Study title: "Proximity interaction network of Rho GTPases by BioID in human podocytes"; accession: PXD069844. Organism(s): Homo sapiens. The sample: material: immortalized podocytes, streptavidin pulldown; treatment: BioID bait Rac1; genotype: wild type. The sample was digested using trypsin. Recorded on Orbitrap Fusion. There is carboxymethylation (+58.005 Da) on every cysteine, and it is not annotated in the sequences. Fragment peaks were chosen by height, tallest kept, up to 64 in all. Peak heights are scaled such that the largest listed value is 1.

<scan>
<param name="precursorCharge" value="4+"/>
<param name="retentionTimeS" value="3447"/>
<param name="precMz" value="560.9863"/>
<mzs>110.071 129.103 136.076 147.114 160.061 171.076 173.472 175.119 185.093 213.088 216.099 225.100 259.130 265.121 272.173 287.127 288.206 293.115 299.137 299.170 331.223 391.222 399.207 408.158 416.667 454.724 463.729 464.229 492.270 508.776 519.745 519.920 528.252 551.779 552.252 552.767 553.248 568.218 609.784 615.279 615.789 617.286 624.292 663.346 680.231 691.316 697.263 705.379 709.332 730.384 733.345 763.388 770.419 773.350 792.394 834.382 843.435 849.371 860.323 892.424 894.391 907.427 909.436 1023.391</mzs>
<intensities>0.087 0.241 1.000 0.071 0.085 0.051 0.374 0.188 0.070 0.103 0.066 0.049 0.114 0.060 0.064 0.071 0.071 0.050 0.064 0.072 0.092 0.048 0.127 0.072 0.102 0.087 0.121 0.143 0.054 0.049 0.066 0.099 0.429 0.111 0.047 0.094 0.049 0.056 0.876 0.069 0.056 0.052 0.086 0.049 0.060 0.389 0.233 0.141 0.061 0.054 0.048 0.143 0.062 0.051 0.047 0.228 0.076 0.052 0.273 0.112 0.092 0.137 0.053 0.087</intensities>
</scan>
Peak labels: 175.119 -> y(1) +R, 331.223 -> y(2) +R, 299.170 -> y(4)^2 +HE, 399.207 -> y(6)^2 +AE, 463.729 -> y(7)^2 +E, 528.252 -> y(8)^2 +E, 609.784 -> y(9)^2 +Y, 691.316 -> y(10)^2 +Y, 894.391 -> y(13)^2 +NEY, 568.218 -> b(5), 697.263 -> b(6) +E, 860.323 -> b(7) +Y, 1023.391 -> b(8) +Y, 454.724 -> y(7)-18^2, 680.231 -> b(6)-17, 225.100 -> SH internal, 265.121 -> EY-28 internal, 293.115 -> EY internal, 110.071 -> imm. H, 136.076 -> imm. Y, 464.229 -> y(7)^2 isotope
Best match: DNSHNEYYYEEAEHERR (prob. 99%)
PTMs: none
Calculated mass: 2239.9155 Da
From protein: Vang-like protein 2 (VANGL2, Q9ULK5)
Position in protein: 335-351
Organism: Homo sapiens
Observed mass: 2239.916 Da